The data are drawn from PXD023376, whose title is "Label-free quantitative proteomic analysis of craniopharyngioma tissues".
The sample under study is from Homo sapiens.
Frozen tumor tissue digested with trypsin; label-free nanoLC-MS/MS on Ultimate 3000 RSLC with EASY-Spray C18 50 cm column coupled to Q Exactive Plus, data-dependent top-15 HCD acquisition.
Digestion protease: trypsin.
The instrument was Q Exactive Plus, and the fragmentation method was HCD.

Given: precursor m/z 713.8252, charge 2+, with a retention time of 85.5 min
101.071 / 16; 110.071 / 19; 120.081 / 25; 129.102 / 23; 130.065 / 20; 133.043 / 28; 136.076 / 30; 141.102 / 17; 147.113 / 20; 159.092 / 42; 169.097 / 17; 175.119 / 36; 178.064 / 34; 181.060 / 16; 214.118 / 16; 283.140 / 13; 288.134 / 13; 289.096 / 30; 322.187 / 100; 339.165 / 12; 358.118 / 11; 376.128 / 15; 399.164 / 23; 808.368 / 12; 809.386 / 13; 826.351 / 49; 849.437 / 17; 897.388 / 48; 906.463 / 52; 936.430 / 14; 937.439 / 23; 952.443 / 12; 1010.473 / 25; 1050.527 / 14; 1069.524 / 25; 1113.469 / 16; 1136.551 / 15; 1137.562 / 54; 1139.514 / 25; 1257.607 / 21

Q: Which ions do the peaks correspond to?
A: 175.12 [y1+ +R]; 322.19 [y2+ +F]; 826.35 [y7+]; 897.39 [y8+ +A]; 1010.47 [y9+ +L]; 1139.51 [y10+ +E]; 288.13 [b2+ +WT]; 399.16 [b3-H2O+]; 289.10 [internal AGC[Carbamidomethyl]]; 120.08 [immonium F]; 133.04 [immonium C(cam)]; 159.09 [immonium W]

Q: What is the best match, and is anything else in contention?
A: WTELAGC[Carbamidomethyl]TADFR, 99%

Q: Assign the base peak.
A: m/z 322.187: y2+, the last 2 residues (FR), charge 1+.

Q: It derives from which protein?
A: Vesicular integral-membrane protein VIP36 (LMAN2, Q12907), residues 196 to 207.